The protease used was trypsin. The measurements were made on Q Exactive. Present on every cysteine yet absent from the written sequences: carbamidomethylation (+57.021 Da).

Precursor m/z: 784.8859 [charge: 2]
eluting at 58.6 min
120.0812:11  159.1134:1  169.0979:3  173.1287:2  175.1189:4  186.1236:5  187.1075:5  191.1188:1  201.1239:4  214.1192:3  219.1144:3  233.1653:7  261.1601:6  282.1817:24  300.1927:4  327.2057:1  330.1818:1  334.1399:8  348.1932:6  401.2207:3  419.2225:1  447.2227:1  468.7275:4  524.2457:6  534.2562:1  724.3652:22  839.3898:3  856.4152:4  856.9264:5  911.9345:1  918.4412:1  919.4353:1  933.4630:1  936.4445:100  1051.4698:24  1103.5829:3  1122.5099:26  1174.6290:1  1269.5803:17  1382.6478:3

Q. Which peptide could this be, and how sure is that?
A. VSLFADPDSLGYER (0.99)

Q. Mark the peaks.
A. Imm-F at 120.0812 | a(2) at 159.1134 | b(2)-H2O at 169.0979 | int(SL-CO) at 173.1287 | y(1) at 175.1189 | b(2) at 187.1075 | int(FA-CO) at 191.1188 | int(SL) at 201.1239 | int(FA) at 219.1144 | int(LF-CO) at 233.1653 | int(LF) at 261.1601 | b(3)-H2O at 282.1817 | b(3) at 300.1927 | int(SLF-H2O) at 330.1818 | int(FAD) at 334.1399 | int(SLF) at 348.1932 | int(LFAD) at 447.2227 | y(8)++ at 468.7275 | y(4) at 524.2457 | y(6) at 724.3652 | y(7) at 839.3898 | y(8)-H2O at 918.4412 | y(8) at 936.4445 | y(9) at 1051.4698 | y(10) at 1122.5099 | y(11) at 1269.5803 | y(12) at 1382.6478

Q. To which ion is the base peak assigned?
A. The peak at m/z 936.4445 comes from y(8), that is, the last 8 residues (PDSLGYER), charge 1+.

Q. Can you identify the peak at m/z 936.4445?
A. The ion at m/z 936.4445 is y(8), corresponding to the last 8 residues (PDSLGYER), charge 1+.

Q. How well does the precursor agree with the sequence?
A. Theoretical m/z 784.8832; mass error +3.4 ppm.

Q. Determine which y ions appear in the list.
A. y1, y4, y6, y7, y8, y9, y10, y11 and y12.